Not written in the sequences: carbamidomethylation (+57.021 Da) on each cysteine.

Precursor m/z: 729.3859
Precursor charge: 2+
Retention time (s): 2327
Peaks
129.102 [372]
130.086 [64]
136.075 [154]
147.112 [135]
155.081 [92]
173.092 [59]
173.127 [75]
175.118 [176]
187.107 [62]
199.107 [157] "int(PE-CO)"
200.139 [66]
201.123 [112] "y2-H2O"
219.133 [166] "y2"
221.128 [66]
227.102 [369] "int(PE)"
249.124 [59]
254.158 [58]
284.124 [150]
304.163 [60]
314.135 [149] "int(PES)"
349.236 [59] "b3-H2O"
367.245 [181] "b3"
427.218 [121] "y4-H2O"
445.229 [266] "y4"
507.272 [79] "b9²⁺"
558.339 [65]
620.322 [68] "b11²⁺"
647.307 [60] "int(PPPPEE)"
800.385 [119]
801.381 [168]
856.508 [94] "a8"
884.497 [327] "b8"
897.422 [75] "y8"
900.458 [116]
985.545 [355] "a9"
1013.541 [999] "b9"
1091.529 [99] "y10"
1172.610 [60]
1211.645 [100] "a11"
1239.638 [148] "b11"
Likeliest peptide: LPRPPPPEEPESL (85%)
Modified residues: none | Chemical formula: C66H104N16O21 | Theoretical neutral mass: 1456.7562 Da | Mass error: +0.7 ppm | Intensity explained: 65% | Bond coverage: 5 of 12 | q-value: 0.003 | Neutral mass: 1456.757 Da

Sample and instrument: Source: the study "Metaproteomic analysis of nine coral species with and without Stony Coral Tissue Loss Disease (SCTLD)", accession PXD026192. Conditions of this sample: organism: Dichocoenia stokesii; material: coral nubbin (tissue with skeleton). Peptides were produced with trypsin as the protease. Spectra from Orbitrap Fusion Lumos.